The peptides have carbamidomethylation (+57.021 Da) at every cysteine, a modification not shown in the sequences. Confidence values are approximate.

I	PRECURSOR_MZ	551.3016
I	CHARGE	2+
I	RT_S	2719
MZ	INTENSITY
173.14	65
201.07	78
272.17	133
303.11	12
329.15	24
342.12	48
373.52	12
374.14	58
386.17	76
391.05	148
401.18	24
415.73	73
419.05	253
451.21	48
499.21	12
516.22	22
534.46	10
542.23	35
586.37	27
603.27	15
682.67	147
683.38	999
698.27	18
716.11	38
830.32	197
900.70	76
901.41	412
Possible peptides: {"TVKKEPEDR": 0.55, "TVQQEEIVR": 0.40}
Measured neutral mass: 1100.589 Da
Peak assignments, taking the likeliest candidate: 419.05: y3 | 516.22: y4 | 901.41: y7 | 451.21: y7(2+) | 201.07: b2 | 329.15: b3 | 586.37: b5 | 683.38: b6 | 342.12: b6(2+) | 272.17: y2-18 | 401.18: y3-18 | 499.21: y4-17 | 173.14: a2 | 542.23: p-18(2+)

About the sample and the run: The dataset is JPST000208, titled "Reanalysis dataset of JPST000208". This sample is of Homo sapiens origin. The sample: material: cultured cells; health: colorectal cancer; mixed cell lines: SW480 (non-metastatic) and SW620 (metastatic). The digest was prepared with trypsin. The peptides were measured on LTQ Orbitrap Velos. Fragment tolerance: 0.5 m/z.